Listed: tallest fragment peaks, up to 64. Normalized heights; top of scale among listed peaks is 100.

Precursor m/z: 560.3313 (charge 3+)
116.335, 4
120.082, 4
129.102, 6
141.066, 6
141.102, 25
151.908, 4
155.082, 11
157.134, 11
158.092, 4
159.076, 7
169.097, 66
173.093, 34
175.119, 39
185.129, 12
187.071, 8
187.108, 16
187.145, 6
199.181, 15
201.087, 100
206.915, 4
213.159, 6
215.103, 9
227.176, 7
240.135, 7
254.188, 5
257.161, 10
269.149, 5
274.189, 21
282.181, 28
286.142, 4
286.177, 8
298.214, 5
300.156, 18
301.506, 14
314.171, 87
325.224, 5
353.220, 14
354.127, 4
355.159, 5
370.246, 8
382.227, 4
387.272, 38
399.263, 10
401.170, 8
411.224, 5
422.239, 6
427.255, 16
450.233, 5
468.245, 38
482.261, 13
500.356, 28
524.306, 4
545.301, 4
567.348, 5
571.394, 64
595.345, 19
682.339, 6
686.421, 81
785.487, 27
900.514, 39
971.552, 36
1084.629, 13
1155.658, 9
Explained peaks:
y1 +R	175.119
y2 +V	274.189
y3 +L	387.272
y4 +I	500.356
y5 +A	571.394
y6 +D	686.421
y7 +V	785.487
y8 +D	900.514
y9 +A	971.552
y10 +I	1084.629
b2 +AE	201.087
b3 +L	314.171
b4 +I	427.255
b5 +P	524.306
b6 +A	595.345
y1-NH3	158.092
y2-NH3	257.161
y3-NH3	370.246
a2	173.093
a3	286.177
a4	399.263
a6	567.348
int PA-CO	141.102
int AI-CO	157.134
int AD-CO	159.076
int PA	169.097
int AI	185.129
int AD	187.071
int DV-CO	187.108
int LI-CO	199.181
int LV	213.159
int DV	215.103
int LI	227.176
int IPA	282.181
int ADV	286.142
int AIL	298.214
int IAD	300.156
int PAIA	353.220
int ADVD	401.170
int PAIAD	468.245
Best hit: AELIPAIADVDAILVR
Assignment confidence: confident
Modifications: none
Calculated monoisotopic mass: 1677.9665 Da
Mass error: +3.3 ppm
Matched intensity: 87%
Bond coverage: 14 of 15
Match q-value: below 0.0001

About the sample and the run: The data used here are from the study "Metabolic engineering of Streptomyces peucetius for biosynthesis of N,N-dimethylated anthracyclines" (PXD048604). The analysed material came from Streptomyces peucetius subsp. caesius. The digestion used trypsin. The peptide ions were fragmented by HCD; the mass spectrometer was Q Exactive HF.